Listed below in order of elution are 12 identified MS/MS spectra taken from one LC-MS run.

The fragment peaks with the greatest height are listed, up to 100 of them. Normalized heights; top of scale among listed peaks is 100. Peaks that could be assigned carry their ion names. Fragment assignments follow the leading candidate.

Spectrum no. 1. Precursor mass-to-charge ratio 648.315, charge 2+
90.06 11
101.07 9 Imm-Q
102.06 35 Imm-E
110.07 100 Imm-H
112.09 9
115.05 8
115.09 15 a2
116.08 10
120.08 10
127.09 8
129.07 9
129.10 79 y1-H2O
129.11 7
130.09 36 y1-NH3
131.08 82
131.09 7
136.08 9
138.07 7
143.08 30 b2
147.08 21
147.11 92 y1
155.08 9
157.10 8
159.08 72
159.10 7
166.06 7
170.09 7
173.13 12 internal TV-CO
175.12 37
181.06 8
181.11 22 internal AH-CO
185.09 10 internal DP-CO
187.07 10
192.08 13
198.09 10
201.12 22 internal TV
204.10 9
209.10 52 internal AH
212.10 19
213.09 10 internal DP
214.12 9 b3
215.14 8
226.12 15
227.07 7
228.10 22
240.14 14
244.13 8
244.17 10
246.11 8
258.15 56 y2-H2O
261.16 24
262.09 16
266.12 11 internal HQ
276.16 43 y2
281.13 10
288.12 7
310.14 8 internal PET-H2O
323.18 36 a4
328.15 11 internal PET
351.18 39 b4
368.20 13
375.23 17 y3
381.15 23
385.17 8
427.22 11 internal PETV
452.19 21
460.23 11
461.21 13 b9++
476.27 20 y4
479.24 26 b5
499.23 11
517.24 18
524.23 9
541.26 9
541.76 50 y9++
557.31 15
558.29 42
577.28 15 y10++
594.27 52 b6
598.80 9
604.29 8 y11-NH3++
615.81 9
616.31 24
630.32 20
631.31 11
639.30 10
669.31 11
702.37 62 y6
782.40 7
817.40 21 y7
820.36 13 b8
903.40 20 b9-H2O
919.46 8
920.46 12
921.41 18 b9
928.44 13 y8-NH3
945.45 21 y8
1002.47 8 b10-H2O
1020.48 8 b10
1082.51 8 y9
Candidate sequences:
1. AAAHQDPETVEK (99%)
Modified residues: none
Calculated monoisotopic mass: 1294.6153 Da
Share of listed intensity explained: 57%
Species: Caenorhabditis elegans
Order taken from the database: P7-E8

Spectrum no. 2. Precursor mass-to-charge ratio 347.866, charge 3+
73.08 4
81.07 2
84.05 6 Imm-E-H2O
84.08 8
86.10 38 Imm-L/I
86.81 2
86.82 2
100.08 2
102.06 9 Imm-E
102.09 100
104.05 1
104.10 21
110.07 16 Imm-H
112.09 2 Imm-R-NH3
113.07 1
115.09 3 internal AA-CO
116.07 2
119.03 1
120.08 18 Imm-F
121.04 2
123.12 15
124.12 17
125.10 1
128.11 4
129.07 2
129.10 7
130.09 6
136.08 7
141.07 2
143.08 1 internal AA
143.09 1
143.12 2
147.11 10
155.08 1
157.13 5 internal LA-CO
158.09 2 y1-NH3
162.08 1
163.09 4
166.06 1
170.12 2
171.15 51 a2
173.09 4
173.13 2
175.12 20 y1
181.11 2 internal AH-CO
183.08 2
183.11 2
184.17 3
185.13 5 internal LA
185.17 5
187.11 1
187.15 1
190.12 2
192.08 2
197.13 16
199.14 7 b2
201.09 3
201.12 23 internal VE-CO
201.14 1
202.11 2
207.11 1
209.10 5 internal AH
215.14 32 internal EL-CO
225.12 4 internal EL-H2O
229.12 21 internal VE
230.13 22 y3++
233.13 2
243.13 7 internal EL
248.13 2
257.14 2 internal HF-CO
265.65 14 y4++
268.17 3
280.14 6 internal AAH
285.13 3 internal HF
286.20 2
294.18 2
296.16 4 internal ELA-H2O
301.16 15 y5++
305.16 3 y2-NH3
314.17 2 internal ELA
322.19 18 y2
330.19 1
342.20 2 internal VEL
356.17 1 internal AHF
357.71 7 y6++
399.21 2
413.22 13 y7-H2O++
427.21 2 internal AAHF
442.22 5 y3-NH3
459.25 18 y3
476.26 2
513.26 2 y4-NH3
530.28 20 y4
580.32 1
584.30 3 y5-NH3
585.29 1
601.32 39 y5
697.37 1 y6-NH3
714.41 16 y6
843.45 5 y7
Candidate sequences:
1. VVELAAHFR (99%)
Modified residues: none
Calculated monoisotopic mass: 1040.5767 Da
Share of listed intensity explained: 63%
Species: Caenorhabditis elegans
Order taken from the database: none

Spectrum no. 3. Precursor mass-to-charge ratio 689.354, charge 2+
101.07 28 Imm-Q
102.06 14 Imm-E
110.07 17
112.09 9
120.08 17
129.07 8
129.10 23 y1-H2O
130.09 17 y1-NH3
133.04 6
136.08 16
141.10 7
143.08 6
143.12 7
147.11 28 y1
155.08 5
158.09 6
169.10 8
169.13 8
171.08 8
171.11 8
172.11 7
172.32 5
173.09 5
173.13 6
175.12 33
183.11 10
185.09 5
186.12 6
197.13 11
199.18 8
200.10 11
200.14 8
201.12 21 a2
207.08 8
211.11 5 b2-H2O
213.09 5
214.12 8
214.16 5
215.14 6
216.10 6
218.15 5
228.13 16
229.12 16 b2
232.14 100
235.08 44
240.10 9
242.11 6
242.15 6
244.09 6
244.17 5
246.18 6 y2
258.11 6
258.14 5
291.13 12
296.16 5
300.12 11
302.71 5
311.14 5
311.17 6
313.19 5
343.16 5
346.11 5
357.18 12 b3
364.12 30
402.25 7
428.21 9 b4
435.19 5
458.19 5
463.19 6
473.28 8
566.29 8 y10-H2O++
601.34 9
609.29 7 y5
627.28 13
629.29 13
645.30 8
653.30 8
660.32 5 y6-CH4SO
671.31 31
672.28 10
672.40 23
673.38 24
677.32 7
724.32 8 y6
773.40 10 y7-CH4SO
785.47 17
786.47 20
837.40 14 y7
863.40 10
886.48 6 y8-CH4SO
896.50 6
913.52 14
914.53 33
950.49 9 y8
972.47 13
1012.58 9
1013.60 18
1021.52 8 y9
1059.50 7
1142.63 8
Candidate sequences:
1. VEQAILDM(+15.99)SEVK (90%)
Modified residues: oxidation on M8
Calculated monoisotopic mass: 1376.6857 Da
Share of listed intensity explained: 22%
Species: Caenorhabditis elegans
Order taken from the database: V1-E2, M8-E10

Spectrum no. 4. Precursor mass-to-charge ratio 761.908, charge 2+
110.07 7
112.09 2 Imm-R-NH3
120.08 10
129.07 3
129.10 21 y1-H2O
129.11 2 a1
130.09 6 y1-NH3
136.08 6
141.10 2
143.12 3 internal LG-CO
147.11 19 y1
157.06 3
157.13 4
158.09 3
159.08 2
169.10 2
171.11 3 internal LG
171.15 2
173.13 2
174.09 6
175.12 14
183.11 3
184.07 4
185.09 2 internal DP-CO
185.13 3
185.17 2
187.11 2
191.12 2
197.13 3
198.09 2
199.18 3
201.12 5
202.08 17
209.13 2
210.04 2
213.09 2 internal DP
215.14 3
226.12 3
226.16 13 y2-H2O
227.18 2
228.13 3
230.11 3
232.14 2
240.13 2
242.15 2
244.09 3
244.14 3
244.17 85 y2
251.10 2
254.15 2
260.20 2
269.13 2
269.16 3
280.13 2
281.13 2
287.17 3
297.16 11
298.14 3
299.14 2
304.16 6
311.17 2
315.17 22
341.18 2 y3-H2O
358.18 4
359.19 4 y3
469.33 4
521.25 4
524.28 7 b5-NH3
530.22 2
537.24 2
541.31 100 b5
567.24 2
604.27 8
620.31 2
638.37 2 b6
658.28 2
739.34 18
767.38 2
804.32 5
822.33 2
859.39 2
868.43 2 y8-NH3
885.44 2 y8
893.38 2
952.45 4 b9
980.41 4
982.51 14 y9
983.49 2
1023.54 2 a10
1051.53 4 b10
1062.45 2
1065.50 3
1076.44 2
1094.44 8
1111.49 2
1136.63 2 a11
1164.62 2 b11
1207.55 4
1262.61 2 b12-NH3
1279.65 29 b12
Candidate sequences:
1. RLGVDPPC(+57.02)GVLDPK (99%)
Modified residues: carbamidomethylation on C8
Calculated monoisotopic mass: 1521.7973 Da
Share of listed intensity explained: 54%
Order taken from the database: R1-D5, P7-G9

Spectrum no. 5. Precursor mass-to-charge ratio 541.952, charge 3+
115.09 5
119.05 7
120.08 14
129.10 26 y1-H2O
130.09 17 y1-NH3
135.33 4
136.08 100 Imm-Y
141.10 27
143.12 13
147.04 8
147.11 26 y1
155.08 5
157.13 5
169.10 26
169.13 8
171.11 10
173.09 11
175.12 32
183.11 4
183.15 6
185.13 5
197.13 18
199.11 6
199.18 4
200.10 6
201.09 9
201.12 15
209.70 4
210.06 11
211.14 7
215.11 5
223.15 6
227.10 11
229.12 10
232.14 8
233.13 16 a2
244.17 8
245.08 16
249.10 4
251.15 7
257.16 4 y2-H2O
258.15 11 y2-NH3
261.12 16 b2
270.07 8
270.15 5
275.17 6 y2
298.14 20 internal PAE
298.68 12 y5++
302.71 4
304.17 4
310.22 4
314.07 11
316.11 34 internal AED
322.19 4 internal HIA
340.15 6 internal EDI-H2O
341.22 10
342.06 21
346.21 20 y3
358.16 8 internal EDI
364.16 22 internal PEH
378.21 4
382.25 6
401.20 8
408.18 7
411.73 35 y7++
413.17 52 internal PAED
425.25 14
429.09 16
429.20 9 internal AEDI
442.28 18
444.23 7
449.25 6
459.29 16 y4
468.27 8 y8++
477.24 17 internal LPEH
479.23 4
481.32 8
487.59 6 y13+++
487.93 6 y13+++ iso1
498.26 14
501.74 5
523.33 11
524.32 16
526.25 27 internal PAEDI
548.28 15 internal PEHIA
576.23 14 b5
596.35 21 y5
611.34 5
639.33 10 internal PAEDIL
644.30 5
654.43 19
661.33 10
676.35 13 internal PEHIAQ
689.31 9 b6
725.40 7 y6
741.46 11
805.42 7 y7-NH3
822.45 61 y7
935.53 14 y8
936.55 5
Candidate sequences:
1. YPAEDILPEHIAQK (99%)
Modified residues: none
Calculated monoisotopic mass: 1622.8304 Da
Share of listed intensity explained: 53%
Order taken from the database: A3-D5

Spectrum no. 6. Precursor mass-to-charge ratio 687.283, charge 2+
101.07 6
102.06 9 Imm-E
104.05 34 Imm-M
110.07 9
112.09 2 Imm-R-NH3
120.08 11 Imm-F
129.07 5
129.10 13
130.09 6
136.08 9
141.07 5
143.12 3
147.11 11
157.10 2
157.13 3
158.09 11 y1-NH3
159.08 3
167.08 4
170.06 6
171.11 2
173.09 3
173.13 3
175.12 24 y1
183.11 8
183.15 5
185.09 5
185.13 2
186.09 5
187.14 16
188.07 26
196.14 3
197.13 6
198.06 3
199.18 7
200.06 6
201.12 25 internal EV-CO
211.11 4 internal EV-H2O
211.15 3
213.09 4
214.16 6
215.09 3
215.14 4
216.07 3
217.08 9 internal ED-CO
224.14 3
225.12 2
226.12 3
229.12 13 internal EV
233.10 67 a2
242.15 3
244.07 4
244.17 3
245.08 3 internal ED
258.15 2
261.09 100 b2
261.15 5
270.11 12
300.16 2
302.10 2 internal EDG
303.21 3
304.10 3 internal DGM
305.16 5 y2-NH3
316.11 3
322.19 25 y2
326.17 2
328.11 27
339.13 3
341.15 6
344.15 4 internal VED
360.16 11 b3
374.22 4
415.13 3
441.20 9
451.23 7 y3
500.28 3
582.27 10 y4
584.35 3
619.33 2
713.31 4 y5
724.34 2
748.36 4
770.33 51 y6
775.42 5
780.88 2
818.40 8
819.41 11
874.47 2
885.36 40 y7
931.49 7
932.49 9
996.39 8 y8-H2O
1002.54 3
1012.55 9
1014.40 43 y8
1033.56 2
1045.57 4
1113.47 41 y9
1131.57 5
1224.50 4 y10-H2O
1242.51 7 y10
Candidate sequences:
1. MEVEDGMMEFR (99%)
Modified residues: none
Calculated monoisotopic mass: 1372.5461 Da
Share of listed intensity explained: 60%
Species: Caenorhabditis elegans
Order taken from the database: none

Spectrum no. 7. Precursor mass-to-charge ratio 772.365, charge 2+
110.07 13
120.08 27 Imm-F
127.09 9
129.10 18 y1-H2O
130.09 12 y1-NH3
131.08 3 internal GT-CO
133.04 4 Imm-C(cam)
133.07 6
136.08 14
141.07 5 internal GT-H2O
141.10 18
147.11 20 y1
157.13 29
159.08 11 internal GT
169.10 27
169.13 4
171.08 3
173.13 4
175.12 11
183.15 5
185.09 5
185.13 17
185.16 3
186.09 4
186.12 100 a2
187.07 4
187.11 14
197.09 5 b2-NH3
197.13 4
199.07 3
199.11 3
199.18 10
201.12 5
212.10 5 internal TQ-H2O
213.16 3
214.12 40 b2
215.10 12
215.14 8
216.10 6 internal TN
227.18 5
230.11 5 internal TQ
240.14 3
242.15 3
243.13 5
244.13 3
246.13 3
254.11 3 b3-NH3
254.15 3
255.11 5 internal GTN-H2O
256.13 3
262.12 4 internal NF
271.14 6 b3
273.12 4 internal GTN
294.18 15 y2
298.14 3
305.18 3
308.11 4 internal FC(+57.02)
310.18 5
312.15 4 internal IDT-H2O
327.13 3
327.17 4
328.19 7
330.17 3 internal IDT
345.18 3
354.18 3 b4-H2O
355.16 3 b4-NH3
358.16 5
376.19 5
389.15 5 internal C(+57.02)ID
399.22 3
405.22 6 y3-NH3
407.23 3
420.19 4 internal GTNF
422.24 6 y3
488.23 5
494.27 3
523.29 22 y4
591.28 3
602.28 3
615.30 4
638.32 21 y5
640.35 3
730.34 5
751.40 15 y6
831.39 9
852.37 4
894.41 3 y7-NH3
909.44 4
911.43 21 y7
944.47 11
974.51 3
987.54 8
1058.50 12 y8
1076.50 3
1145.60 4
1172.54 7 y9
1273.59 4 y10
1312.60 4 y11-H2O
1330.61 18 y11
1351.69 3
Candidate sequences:
1. NVGTNFC(+57.02)IDTQFK (99%)
Modified residues: carbamidomethylation on C7
Calculated monoisotopic mass: 1542.7137 Da
Share of listed intensity explained: 55%
Species: Caenorhabditis elegans
Order taken from the database: N1-V2

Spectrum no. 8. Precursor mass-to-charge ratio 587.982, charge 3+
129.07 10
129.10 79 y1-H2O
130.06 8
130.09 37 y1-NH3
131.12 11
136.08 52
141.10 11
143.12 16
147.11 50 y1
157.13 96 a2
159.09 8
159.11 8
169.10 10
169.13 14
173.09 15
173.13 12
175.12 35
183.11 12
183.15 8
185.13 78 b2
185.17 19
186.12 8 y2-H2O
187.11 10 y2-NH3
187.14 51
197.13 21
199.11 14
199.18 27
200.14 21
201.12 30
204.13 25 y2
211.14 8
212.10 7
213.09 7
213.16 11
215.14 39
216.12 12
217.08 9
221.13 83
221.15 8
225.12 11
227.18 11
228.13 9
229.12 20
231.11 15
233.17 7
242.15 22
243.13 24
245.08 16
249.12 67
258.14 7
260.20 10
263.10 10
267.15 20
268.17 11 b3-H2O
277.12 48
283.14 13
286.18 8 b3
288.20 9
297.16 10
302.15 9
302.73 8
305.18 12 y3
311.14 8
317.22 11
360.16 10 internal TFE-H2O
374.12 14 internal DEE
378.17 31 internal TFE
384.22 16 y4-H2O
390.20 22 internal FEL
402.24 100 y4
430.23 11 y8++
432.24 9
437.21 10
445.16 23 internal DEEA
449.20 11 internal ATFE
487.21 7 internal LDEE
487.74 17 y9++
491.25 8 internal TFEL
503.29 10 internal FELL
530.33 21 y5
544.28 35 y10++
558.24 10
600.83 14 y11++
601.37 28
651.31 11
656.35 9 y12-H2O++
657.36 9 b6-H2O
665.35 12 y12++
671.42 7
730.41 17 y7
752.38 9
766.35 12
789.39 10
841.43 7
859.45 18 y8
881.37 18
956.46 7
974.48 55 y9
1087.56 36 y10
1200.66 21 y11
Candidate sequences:
1. IATFELLDEEAKPTGK (99%)
Modified residues: none
Calculated monoisotopic mass: 1760.9196 Da
Share of listed intensity explained: 46%
Species: Caenorhabditis elegans
Order taken from the database: I1-A2, E10-A11

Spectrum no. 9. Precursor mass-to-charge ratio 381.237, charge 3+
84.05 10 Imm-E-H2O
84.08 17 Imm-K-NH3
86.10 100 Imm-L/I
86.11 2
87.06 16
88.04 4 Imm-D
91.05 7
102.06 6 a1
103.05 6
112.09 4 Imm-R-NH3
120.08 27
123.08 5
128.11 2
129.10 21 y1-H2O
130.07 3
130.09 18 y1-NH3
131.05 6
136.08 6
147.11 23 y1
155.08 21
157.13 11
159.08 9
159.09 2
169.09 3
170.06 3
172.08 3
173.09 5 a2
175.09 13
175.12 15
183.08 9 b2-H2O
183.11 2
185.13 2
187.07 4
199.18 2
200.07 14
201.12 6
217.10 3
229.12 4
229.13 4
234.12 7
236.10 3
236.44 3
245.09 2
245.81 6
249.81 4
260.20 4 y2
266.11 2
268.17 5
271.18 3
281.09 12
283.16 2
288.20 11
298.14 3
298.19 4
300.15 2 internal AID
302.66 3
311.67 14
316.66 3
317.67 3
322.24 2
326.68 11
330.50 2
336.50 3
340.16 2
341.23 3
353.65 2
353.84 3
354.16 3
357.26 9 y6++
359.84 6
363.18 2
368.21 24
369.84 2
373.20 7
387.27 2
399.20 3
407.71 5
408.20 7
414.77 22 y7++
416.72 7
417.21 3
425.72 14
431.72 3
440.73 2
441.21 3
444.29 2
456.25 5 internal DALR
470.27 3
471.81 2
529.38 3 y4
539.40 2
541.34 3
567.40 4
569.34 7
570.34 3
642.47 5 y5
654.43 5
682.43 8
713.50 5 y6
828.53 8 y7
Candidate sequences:
1. EAIDALRLLK (99%)
Modified residues: none
Calculated monoisotopic mass: 1140.6867 Da
Share of listed intensity explained: 38%
Order taken from the database: E1-I3, R7-L8

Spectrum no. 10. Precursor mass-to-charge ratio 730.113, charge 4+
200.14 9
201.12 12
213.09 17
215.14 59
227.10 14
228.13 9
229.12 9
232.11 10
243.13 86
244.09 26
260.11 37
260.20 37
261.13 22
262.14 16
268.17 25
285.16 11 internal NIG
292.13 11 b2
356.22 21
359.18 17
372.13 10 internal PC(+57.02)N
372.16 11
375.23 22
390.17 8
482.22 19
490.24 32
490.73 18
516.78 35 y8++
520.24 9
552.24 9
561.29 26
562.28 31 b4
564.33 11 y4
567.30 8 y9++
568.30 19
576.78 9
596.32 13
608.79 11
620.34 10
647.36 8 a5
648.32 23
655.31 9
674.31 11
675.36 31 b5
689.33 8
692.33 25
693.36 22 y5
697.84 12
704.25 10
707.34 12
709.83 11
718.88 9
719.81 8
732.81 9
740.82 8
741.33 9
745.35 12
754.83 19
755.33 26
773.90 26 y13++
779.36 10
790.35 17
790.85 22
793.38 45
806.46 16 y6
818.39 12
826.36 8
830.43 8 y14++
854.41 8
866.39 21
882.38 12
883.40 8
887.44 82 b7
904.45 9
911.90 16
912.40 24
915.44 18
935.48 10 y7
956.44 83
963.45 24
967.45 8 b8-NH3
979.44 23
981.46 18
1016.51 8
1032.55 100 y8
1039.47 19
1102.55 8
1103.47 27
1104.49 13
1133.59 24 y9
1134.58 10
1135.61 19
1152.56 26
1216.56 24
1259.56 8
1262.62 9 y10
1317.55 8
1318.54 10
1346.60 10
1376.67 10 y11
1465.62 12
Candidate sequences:
1. YQNRIPDPC(+57.02)NIGLNETPEIENRFK (99%)
Modified residues: carbamidomethylation on C9
Calculated monoisotopic mass: 2916.4188 Da
Share of listed intensity explained: 25%
Species: Caenorhabditis elegans
Order taken from the database: Y1-Q2, N3-R4, P6-D7, P8-N10, G12-L13, N21-K24

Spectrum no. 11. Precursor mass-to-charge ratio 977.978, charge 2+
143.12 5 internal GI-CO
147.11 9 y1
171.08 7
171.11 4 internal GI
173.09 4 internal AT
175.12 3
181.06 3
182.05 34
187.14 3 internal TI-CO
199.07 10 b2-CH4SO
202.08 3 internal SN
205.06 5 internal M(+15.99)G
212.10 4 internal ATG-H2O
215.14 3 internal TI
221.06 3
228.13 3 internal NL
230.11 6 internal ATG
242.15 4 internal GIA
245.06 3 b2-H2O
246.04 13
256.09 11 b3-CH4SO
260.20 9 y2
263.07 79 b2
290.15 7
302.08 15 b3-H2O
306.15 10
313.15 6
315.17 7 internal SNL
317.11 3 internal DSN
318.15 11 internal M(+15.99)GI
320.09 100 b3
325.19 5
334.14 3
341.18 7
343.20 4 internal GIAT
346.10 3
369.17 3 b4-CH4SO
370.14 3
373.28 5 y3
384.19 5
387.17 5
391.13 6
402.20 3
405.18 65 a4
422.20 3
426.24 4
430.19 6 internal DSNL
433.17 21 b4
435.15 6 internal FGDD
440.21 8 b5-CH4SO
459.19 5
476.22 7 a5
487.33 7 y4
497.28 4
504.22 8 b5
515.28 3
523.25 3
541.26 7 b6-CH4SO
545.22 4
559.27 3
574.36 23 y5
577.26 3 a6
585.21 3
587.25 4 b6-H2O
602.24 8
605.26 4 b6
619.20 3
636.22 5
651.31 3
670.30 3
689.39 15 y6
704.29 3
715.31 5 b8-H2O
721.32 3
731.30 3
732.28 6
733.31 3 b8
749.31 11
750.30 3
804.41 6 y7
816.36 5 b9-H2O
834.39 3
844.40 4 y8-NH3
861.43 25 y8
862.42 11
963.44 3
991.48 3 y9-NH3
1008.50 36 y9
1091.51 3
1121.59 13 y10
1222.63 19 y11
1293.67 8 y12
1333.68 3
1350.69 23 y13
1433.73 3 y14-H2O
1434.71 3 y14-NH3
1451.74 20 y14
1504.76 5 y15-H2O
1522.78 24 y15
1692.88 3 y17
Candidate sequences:
1. DM(+15.99)GIATGATIFGDDSNLIK (99%)
Modified residues: oxidation on M2
Calculated monoisotopic mass: 1953.9354 Da
Share of listed intensity explained: 75%
Order taken from the database: D1-M2

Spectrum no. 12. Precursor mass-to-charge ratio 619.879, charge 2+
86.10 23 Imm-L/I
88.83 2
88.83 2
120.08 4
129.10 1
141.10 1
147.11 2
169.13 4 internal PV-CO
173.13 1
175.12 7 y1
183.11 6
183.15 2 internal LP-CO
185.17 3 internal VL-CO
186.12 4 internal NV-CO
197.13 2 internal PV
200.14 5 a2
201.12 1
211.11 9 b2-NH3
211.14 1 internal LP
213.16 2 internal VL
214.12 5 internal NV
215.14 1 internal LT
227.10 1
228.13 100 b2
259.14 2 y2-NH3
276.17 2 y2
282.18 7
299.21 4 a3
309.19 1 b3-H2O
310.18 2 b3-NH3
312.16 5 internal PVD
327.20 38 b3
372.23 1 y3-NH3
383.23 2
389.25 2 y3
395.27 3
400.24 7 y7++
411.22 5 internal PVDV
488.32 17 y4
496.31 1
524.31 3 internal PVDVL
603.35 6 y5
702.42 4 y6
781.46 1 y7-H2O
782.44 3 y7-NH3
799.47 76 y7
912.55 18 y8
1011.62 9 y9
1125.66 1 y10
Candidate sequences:
1. LNVLPVDVLTR (99%)
Modified residues: none
Calculated monoisotopic mass: 1237.7394 Da
Share of listed intensity explained: 91%
Species: Caenorhabditis elegans
Order taken from the database: none

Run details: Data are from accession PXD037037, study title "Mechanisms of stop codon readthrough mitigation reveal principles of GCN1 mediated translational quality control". Species listed for the study: Caenorhabditis elegans and Homo sapiens. Enzymatic digestion was performed using trypsin. MS instrument: Q Exactive HF | fragmentation: HCD.